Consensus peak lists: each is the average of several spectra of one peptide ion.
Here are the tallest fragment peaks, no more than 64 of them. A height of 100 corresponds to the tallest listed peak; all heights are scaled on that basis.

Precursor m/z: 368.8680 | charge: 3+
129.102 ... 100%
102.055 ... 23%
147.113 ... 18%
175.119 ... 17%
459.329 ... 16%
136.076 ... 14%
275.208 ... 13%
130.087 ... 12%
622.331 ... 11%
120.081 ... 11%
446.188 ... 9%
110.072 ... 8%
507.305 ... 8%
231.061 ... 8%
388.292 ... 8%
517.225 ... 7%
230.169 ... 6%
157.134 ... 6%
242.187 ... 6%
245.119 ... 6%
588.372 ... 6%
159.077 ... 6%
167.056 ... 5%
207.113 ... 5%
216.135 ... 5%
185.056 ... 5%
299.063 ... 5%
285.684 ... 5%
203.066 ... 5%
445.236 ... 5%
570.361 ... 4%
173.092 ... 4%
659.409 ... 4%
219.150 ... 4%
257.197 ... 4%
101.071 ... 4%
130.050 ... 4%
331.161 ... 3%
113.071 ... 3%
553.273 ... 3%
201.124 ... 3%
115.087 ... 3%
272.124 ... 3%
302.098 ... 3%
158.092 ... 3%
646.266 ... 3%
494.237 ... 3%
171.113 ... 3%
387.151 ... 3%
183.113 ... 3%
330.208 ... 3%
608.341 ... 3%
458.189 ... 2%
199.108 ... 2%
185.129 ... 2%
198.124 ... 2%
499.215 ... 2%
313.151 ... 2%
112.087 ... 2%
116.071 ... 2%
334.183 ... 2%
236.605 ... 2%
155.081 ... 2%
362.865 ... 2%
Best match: SKDDAEALKK [99%]
Elemental formula: C46H81N13O18
Calculated monoisotopic mass: 1103.5823 Da
Intensity explained: 60%
Bonds covered: 8 of 9
From protein: Large ribosomal subunit protein bL12 (rplL, P0A7K2)
Protein positions: 100-109
Taxon: Escherichia coli
Order not fixed by the main ion series: S1-K2
What each peak is: 102.055 (immonium E) | 129.102 (y1-H2O) | 130.087 (y1-NH3) | 147.113 (y1) | 198.124 (b2-H2O) | 199.108 (b2-NH3) | 216.135 (b2) | 230.169 (y4^2) | 257.197 (y2-H2O) | 272.124 (internal AEA) | 275.208 (y2) | 285.684 (y5-H2O^2) | 302.098 (internal DDA) | 313.151 (b3-H2O) | 330.208 (y6^2) | 331.161 (b3) | 362.865 (precursor-H2O^3) | 387.151 (internal DAEA) | 388.292 (y3) | 445.236 (y8^2) | 446.188 (b4) | 459.329 (y4) | 499.215 (b5-H2O) | 517.225 (b5) | 570.361 (y5-H2O) | 588.372 (y5) | 646.266 (b6) | 659.409 (y6)

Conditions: The sample is from Escherichia coli. The fragments were produced by HCD.